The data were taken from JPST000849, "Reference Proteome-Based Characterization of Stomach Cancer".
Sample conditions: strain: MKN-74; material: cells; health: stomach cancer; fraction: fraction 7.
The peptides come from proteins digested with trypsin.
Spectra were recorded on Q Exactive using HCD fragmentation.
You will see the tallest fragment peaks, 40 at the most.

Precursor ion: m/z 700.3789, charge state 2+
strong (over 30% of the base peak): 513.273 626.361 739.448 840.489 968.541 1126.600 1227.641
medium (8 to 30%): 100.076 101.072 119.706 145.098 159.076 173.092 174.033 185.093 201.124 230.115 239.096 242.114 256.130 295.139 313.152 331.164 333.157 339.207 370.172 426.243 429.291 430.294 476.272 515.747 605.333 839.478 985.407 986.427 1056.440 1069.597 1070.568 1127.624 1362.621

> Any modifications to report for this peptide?
Yes. Modification entry: a heavy SILAC label on R14.

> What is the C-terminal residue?
Arginine [R].

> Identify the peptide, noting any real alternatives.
{"ATTGTQTLLSSGTR[Label:13C(6)]": "99%"}

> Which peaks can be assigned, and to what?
{"y(3)": 339.207, "y(4)": 426.243, "y(5)": 513.273, "y(6)": 626.361, "y(7)": 739.448, "y(8)": 840.489, "y(9)": 968.541, "y(10)": 1069.597, "y(11)": 1126.600, "y(12)": 1227.641, "b(2)": 173.092, "b(4)": 331.164, "y(9)-NH3++": 476.272, "y(12)-H2O++": 605.333, "b(3)-H2O": 256.130, "b(4)-H2O": 313.152, "a(2)": 145.098, "internal TG": 159.076, "internal LS": 201.124, "internal TQ": 230.115, "immonium Q": 101.072}

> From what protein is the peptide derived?
SURP and G-patch domain-containing protein 2 (SUGP2, Q8IX01), residues 696 to 709.